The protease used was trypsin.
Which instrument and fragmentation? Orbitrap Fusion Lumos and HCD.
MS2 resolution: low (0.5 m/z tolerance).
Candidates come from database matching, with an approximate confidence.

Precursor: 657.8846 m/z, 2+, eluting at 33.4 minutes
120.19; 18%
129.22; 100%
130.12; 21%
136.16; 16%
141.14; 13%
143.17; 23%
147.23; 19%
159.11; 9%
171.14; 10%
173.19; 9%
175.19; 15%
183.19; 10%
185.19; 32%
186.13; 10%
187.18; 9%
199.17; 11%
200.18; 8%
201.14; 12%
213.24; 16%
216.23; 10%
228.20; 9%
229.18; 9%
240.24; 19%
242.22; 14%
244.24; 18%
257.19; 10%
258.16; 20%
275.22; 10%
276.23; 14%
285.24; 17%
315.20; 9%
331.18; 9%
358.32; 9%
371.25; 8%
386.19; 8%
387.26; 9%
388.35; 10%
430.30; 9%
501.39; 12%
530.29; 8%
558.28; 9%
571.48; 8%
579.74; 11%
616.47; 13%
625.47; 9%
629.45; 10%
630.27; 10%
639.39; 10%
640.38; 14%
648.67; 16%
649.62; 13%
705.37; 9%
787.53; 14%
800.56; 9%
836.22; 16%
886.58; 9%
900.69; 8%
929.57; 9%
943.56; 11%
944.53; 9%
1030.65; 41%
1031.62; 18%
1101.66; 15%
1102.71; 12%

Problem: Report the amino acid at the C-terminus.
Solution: Lysine, K.

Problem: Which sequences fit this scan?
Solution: (+57.02)-VKTEAIDLLQK (strong, 85%)

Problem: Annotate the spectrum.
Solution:
m/z 129.22: a1
m/z 147.23: y1
m/z 257.19: a2 or y2-H2O
m/z 275.22: y2
m/z 285.24: b2
m/z 358.32: a3
m/z 386.19: b3
m/z 388.35: y3
m/z 501.39: y4
m/z 616.47: y5
m/z 800.56: y7
m/z 929.57: y8
m/z 1030.65: y9
m/z 1031.62: y9 M+1

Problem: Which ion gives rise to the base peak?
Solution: For m/z 129.22, the assignment is a1: the first residue (V), charge 1+, minus CO.

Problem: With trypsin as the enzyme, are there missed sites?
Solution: Missed sites: 1, after K2.

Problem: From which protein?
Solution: Tetraspanin (A0A913Y0W8), residues 40 to 50.